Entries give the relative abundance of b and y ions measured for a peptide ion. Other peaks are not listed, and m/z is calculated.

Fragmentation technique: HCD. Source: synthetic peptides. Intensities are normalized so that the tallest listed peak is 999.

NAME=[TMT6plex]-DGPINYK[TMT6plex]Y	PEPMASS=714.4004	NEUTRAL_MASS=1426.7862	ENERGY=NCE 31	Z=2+
        n      Mass intensity     label
        1  1083.604       999        y7
        2   345.197       669        b1
        3   623.863       639      b7++
        4   816.445       390        y4
        5   726.398       360        b5
        6   539.339       300        y2
        7   702.402       290        y3
        8  1026.582       250        y6
        9   612.355       240        b4
       10   889.462       240        b6
       11   402.219       230        b2
       12   499.271        70        b3
       13   929.529        70        y5

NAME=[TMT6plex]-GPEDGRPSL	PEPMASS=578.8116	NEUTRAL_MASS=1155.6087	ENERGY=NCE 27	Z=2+
        n      Mass intensity     label
        1   529.309       999        y5
        2   628.314       979        b4
        3   421.222       519      b6++
        4   316.187       170        y3
        5   513.287       100        b3
        6   287.192        80        b1
        7   644.336        50        y6
        8   870.432        50        y8
        9   685.335        30        b5

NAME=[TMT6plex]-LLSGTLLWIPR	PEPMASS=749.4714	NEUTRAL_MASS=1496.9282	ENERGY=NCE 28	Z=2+
        n      Mass intensity     label
        1   343.254       999        b1
        2   456.338       609        b2
        3   272.172       559        y2
        4  1155.688       470       y10
        5  1042.604       410        y9
        6   927.608       350        b7
        7   543.370       300        b3
        8  1226.771       280        b9
        9   955.572       260        y8
       10   385.256       210        y3
       11   175.119       160        y1
       12   814.524       150        b6
       13   571.335       130        y4
       14   684.419       130        y5
       15  1113.687       120        b8
       16   600.392        90        b4

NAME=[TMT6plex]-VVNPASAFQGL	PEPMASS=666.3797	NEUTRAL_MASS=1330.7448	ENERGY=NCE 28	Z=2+
        n      Mass intensity     label
        1   868.509       999        b7
        2  1015.577       557        b8
        3   542.350       459        b3
        4   710.440       393        b5
        5   797.472       377        b6
        6   317.182       344        y3
        7   464.250       164        y4
        8   428.307        98        b2
        9   132.102        82        y1
       10   189.123        49        y2
       11   790.409        49        y8
       12   329.239        33        b1
       13   535.287        33        y5
       14   622.320        33        y6
       15  1143.636        33        b9
       16   639.403        16        b4

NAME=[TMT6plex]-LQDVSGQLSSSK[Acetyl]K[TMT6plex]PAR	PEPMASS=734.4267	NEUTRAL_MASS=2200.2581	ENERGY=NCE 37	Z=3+
        n      Mass intensity     label
        1   586.340       999        b3
        2   343.209       490        y3
        3   808.470       450     y13++
        4   685.408       410        b4
        5   343.254       360        b1
        6   957.520       350        b7
        7   175.119       340        y1
        8  1131.668       280        y8
        9   930.036       250     b13++
       10   471.313       240        b2
       11   772.440       230        b5
       12   829.462       220        b6
       13   566.338       200      y8++
       14  1014.081       180     b15++
       15   758.936       160     y12++
       16  1044.636       160        y7
       17  1244.752       150        y9
       18   622.880       120      y9++
       19   715.420       120     y11++
       20   522.822       100      y7++
       21   865.984       100     y14++
       22  1516.865       100       y12
       23   700.467        90        y4
       24  1070.604        80        b8
       25   350.737        70      y4++
       26   479.306        70      y6++
       27   435.790        60      y5++
       28  1429.832        60       y11
       29   870.572        50        y5
       30  1372.811        40       y10
       31   686.909        30     y10++
       32  1157.636        30        b9
       33  1331.700        30       b11
       34   246.156        20        y2

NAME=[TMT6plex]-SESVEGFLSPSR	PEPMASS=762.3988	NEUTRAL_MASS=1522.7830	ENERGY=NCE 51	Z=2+
        n      Mass intensity     label
        1   533.277       999        b3
        2   446.245       869        b2
        3   175.119       849        y1
        4   818.409       609        b6
        5   761.388       490        b5
        6   317.202       440        b1
        7   632.345       420        b4
        8   359.204       240        y3
        9   763.410       120        y7
       10   965.478        70        b7
       11   262.151        60        y2
       12   559.320        50        y5
       13  1078.562        30        b8
       14   892.452        20        y8

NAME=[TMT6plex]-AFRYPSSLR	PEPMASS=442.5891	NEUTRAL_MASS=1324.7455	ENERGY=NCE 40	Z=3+
        n      Mass intensity     label
        1   175.119       999        y1
        2   559.320       969        y5
        3   462.267       639        y4
        4   301.207       629        b1
        5   302.692       440      b3++
        6   448.276       430        b2
        7   722.383       330        y6
        8   375.235       140        y3
        9   384.224       100      b4++
       10   476.266        90      b6++
       11   519.782        90      b7++
       12   288.203        80        y2
       13   280.164        70      y5++
       14   513.280        40      y8++
       15   432.750        20      b5++
       16   439.746        20      y7++
       17   604.377        20        b3
       18   951.525        10        b6

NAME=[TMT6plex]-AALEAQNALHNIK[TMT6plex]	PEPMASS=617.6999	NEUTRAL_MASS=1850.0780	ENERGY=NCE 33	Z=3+
        n      Mass intensity     label
        1   603.403       999        y3
        2   370.734       829      y4++
        3   740.462       639        y4
        4   614.371       609        b4
        5   376.276       440        y1
        6   489.360       430        y2
        7   998.547       320        b8
        8   685.408       270        b5
        9  1111.631       250        b9
       10   624.849       240     b10++
       11   813.467       240        b6
       12   681.870       200     b11++
       13   485.328       150        b3
       14   927.510       150        b7
       15   427.276       130      y5++
       16   853.546       130        y5
       17   372.244        80        b2
       18   301.207        70        b1
       19   519.817        60      y7++
       20   619.364        60      y9++
       21   462.795        50      y6++
       22   738.412        50     b12++
       23   924.583        40        y6
       24   775.946        30     y12++
       25  1038.626        30        y7
       26   683.886        20     y10++
       27   583.846        10      y8++

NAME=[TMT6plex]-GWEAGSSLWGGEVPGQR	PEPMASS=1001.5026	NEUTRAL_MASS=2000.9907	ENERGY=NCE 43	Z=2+
        n      Mass intensity     label
        1   457.252       999        y4
        2   287.192       819        b1
        3   602.314       809        b3
        4   175.119       579        y1
        5   556.320       519        y5
        6   473.271       480        b2
        7   904.436       480        b7
        8   799.406       300        y8
        9   817.404       290        b6
       10   673.351       280        b4
       11   730.372       240        b5
       12  1017.520       230        b8
       13  1400.692       150       y14
       14   985.485       140        y9
       15   742.384       100        y7
       16  1317.642        90       b11
       17  1329.655        80       y13
       18   303.178        70        y2
       19   360.199        70        y3
       20  1098.569        70       y10
       21  1446.685        60       b12
       22   685.363        50        y6
       23  1272.633        50       y12
       24   400.206        40      y8++
       25   858.410        40     y16++
       26  1260.621        40       b10

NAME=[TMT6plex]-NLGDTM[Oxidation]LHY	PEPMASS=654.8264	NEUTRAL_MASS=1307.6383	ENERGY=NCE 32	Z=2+
        n      Mass intensity     label
        1   319.140       999        y2
        2   877.429       859        b6
        3   629.346       739        b4
        4   990.513       699        b7
        5   730.393       519        b5
        6   564.289       360      b8++
        7   457.297       160        b2
        8   344.213       140        b1
        9   432.224        90        y3
       10   514.319        80        b3
       11   680.307        60        y5
       12   182.081        50        y1
       13   579.260        30        y4
       14   852.356        30        y7

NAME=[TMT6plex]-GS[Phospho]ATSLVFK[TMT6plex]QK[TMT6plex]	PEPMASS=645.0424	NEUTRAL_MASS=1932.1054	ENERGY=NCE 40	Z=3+
        n      Mass intensity     label
        1   376.276       999        y1
        2   504.334       450        y2
        3   504.834       340      y4++
        4   287.192       330        b1
        5   554.368       230      y5++
        6  1008.661       200        y4
        7   431.300       190      y3++
        8   740.469       180      y9++
        9   610.910       150      y6++
       10   654.426       130      y7++
       11   861.592       120        y3
       12   704.950       110      y8++
       13   454.190        80        b2
       14  1107.729        50        y5
       15   779.426        40     b10++

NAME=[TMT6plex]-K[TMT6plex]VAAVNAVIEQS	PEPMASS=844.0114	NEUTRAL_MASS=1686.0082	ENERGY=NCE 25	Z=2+
        n      Mass intensity     label
        1   606.397       999      b8++
        2   727.461       929     b10++
        3   662.939       899      b9++
        4   791.490       769     b11++
        5   556.863       290      b7++
        6  1211.788       160        b8
        7   234.108       140        y2
        8  1324.872       100        b9
        9   363.151        80        y3
       10   476.235        70        y4
       11  1112.719        60        b7
       12   927.639        50        b5
       13  1453.914        50       b10
       14   521.345        40      b6++
       15  1041.682        30        b6
       16   575.304        20        y5
       17   587.428        20        b1
       18   686.497        20        b2
       19   757.534        20        b3
       20   760.384        20        y7
       21   828.571        20        b4

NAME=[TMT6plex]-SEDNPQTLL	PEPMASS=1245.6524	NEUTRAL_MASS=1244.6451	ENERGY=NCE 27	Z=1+
        n      Mass intensity     label
        1   561.272       999        b3
        2   675.315       809        b4
        3  1001.474       240        b7
        4   900.426       210        b6
        5  1114.558       150        b8
        6   446.245       120        b2
        7   571.345       100        y5
        8   772.367        70        b5
        9   317.202        50        b1